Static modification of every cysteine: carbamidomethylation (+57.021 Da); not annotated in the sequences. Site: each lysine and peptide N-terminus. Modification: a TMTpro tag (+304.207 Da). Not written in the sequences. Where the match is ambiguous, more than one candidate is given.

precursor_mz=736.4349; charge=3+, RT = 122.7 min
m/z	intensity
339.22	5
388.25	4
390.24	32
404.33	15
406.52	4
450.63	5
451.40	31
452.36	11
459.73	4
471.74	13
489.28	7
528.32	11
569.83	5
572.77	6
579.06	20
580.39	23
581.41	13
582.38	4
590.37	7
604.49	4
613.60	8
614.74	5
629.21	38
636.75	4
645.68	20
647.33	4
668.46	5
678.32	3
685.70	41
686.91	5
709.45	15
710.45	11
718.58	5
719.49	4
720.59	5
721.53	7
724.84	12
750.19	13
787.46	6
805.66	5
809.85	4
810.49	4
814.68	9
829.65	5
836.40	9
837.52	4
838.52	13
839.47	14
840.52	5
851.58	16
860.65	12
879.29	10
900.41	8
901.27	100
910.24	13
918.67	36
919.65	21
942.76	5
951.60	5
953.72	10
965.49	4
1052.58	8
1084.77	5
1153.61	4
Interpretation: TQLASLPQIIEEEK
Certainty: 99%
Chemical formula: C86[13C]14H169N19[15N]4O31
Intensity explained: 53%
Cleavages seen: 9 of 13
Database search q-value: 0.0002
Protein's organism: Homo sapiens
Ion assignments:
mz,ion
451.40,y1
580.39,y2
709.45,y3
838.52,y4
951.60,y5
645.68,y8^2+
901.27,y13^2+
647.33,b3
718.58,b4
918.67,b6
629.21,b9^2+
685.70,b10^2+
750.19,b11^2+
814.68,b12^2+
879.29,b13^2+
787.46,b5-H2O
452.36,y1 isotope
919.65,b6 isotope

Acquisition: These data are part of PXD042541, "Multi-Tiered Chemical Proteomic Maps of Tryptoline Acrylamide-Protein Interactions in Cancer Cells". The specimen is from Homo sapiens. Conditions of this sample: strain: Ramos; material: cells. Digestion enzyme: trypsin. The method of fragmentation was CID. Fragment tolerance: 0.5 m/z.